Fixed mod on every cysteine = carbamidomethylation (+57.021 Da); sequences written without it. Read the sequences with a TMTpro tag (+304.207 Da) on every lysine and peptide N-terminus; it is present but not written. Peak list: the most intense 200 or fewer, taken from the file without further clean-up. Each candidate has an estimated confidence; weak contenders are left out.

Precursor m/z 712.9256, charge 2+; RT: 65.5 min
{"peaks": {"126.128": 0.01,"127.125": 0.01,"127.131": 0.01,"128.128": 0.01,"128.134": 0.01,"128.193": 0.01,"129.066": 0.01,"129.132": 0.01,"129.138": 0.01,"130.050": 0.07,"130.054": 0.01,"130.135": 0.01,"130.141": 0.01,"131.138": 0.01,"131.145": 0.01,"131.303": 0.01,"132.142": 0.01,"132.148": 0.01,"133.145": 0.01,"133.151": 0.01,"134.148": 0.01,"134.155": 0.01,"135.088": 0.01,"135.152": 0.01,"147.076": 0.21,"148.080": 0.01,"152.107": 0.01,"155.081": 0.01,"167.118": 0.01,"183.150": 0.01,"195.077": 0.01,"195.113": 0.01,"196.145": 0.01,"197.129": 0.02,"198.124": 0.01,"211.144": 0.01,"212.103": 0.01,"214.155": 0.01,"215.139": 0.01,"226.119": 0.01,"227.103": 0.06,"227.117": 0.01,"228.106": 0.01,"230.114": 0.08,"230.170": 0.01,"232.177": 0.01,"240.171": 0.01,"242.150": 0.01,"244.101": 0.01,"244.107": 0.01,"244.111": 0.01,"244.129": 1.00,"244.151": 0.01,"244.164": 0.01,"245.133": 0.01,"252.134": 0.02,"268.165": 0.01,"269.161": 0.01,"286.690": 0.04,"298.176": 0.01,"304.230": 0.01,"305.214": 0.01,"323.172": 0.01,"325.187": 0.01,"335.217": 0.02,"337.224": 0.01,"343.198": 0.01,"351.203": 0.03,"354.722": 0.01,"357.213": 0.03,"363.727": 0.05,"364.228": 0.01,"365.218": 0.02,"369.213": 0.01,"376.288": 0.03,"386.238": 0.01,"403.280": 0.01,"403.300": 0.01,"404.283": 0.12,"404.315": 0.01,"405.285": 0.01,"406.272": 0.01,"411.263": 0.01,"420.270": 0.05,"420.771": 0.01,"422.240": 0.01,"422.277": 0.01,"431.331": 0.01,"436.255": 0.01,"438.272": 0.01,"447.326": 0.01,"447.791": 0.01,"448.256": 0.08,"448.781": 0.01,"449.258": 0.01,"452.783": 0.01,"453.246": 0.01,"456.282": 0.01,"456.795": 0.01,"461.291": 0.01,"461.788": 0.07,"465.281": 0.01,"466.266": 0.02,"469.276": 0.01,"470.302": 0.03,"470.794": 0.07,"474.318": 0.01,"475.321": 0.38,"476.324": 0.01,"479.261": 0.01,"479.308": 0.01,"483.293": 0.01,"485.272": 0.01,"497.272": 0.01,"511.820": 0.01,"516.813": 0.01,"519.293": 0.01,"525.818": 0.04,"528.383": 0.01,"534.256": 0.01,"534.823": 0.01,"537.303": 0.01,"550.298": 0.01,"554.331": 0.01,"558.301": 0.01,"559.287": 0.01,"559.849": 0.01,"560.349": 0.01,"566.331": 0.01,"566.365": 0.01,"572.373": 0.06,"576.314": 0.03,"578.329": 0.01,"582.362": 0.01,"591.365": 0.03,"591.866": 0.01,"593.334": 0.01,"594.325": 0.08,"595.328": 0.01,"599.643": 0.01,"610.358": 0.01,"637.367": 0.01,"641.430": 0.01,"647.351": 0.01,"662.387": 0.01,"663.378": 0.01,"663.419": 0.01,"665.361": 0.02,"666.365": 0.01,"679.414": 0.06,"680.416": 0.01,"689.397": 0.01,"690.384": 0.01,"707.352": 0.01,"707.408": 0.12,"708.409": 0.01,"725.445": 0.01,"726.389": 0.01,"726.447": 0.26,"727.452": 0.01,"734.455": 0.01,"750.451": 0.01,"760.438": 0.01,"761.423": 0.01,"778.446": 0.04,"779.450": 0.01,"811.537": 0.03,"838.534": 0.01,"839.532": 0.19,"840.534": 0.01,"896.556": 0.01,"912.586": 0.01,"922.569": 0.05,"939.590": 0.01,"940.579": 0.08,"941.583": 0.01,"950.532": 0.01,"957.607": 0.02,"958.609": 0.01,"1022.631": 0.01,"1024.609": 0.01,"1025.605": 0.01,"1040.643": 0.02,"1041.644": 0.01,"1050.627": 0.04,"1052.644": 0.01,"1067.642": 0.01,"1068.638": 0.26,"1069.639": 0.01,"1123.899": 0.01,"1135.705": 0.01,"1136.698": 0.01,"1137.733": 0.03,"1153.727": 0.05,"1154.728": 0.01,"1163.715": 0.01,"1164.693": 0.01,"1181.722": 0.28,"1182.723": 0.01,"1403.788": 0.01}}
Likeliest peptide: VAPPGLTQIPQ (secure)
Mods: only the fixed ones
Elemental formula: C59[13C]7H110N14[15N]2O18
Monoisotopic mass: 1423.8360 Da
Error: +0.5 ppm
Cleavages seen: 9 of 10
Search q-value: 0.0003
Protein match: Sodium/potassium-transporting ATPase subunit beta-1 (Atp1b1, P14094)
Termini: one end was not made by the enzyme
Order not shown by the fragments: P4-G5
Interpreted peaks: {"126.128": "reporter", "127.125": "reporter", "127.131": "reporter", "128.128": "reporter", "128.134": "reporter", "129.066": "y1-H2O", "129.132": "reporter", "129.138": "reporter", "130.135": "reporter", "130.141": "reporter", "131.138": "reporter", "131.145": "reporter", "132.142": "reporter", "132.148": "reporter", "133.145": "reporter", "133.151": "reporter", "134.148": "reporter", "134.155": "reporter", "135.152": "reporter", "147.076": "y1", "148.080": "y1 iso1", "155.081": "int(PG)", "167.118": "int(PP-CO)", "183.150": "int(IP-CO)", "195.113": "int(PP)", "197.129": "int(LT-H2O)", "211.144": "int(IP)", "212.103": "int(TQ-H2O)", "214.155": "int(QI-CO)", "215.139": "int(LT)", "226.119": "y2-H2O", "227.103": "y2-NH3", "228.106": "y2-NH3 iso1", "230.114": "int(TQ)", "242.150": "int(QI)", "244.129": "y2", "245.133": "y2 iso1", "252.134": "int(PPG)", "268.165": "int(PGL)", "305.214": "tag ion", "323.172": "int(APPG)", "325.187": "int(LTQ-H2O)", "343.198": "int(LTQ)", "357.213": "y3", "365.218": "int(PPGL)", "369.213": "int(PGLT)", "376.288": "a1", "404.283": "b1", "405.285": "b1 iso1", "447.326": "a2", "456.282": "int(LTQI)", "466.266": "int(PPGLT)", "475.321": "b2", "476.324": "b2 iso1", "485.272": "y4", "497.272": "int(PGLTQ)", "572.373": "b3", "594.325": "int(PPGLTQ)", "595.328": "int(PPGLTQ) iso1", "610.358": "int(PGLTQI)", "726.447": "b5", "727.452": "b5 iso1", "811.537": "a6", "839.532": "b6", "840.534": "b6 iso1", "912.586": "a7", "922.569": "b7-H2O", "940.579": "b7", "941.583": "b7 iso1", "950.532": "y9", "1040.643": "a8", "1041.644": "a8 iso1", "1050.627": "b8-H2O", "1068.638": "b8", "1069.639": "b8 iso1", "1153.727": "a9", "1154.728": "a9 iso1", "1163.715": "b9-H2O", "1164.693": "b9-NH3", "1181.722": "b9", "1182.723": "b9 iso1"}

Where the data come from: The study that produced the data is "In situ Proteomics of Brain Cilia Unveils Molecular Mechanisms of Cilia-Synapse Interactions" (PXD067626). The sample comes from Mus musculus. Recorded for this sample: extract: streptavidin-enriched biotinylated proteins; fraction: fraction 7. enzyme=trypsin. Tandem mass spectra were obtained by HCD.